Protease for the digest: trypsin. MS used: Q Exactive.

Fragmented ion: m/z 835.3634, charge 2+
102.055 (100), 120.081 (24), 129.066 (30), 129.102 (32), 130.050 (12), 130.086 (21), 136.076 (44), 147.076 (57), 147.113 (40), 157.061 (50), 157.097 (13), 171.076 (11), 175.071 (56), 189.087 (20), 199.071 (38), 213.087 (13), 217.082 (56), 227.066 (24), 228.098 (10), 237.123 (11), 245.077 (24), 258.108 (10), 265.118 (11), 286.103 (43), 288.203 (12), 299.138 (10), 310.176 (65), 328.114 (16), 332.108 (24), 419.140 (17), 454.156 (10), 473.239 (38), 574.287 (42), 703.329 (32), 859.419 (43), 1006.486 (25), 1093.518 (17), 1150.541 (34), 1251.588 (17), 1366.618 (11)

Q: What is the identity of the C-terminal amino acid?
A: Lysine, symbol K.

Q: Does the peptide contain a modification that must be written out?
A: No, none to report.

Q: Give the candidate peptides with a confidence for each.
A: SSEDTGSFGVETYYK (prob. 0.99)

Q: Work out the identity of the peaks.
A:
102.06  imm E
120.08  imm F
129.10  y1-H2O
130.09  y1-NH3
136.08  imm Y
147.08  a2
147.11  y1
157.06  b2-H2O
157.10  internal-GV
175.07  b2
189.09  internal-SE-CO
199.07  internal-SE-H2O
217.08  internal-SE
227.07  internal-ED-H2O
237.12  internal-TY-CO
245.08  internal-ED
265.12  internal-TY
286.10  b3-H2O
310.18  y2
332.11  internal-SED
419.14  b4
473.24  y3
574.29  y4
703.33  y5
859.42  y7
1006.49  y8
1093.52  y9
1150.54  y10
1251.59  y11
1366.62  y12

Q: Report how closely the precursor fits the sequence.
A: Error in ppm: -2.0 (calculated m/z 835.3650).